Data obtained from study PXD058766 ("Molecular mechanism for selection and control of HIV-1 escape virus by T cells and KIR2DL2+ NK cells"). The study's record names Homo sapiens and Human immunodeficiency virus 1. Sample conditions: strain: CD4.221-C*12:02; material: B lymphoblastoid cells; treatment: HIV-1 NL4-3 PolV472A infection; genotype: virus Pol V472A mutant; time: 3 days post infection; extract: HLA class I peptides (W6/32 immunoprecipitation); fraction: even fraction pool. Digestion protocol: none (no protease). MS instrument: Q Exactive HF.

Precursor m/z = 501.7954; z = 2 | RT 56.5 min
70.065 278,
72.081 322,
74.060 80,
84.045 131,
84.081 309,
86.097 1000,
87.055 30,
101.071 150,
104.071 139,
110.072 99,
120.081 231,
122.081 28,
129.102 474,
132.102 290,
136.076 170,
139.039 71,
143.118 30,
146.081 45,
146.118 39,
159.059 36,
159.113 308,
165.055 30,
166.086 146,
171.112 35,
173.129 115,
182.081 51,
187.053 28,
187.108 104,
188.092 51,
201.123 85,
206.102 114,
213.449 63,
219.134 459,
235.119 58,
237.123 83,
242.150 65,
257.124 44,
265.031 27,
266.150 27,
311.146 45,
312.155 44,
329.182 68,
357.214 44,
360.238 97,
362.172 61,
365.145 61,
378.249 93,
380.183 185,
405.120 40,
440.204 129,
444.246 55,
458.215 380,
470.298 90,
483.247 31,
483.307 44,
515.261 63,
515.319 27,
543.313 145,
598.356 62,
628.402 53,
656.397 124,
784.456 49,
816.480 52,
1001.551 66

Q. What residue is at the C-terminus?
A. L/I, leucine or isoleucine.

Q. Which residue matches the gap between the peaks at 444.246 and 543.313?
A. A difference of 99.067 is observed; it matches valine (V), residue mass 99.068.

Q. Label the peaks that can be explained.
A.
m/z 132.102: y1
m/z 219.134: y2
m/z 816.480: y7
m/z 187.108: b2
m/z 444.246: b4
m/z 543.313: b5
m/z 656.397: b6
m/z 784.456: b7
m/z 201.123: y2-18
m/z 329.182: y3-18
m/z 159.113: a2
m/z 515.319: a5
m/z 628.402: a6
m/z 357.214: internal VKE
m/z 470.298: internal KEVL
m/z 72.081: immonium V
m/z 84.045: immonium E-18
m/z 84.081: immonium K-17
m/z 86.097: immonium L/I
m/z 101.071: immonium Q

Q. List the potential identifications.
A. SVKEVLQSL
Estimated confidence: almost certain
Not ruled out: none

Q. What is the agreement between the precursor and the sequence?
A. m/z (calc) = 501.7951; error = +0.5 ppm.

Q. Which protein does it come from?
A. Meiotic nuclear division protein 1 homolog (MND1, Q9BWT6, Homo sapiens), residues 46 to 54.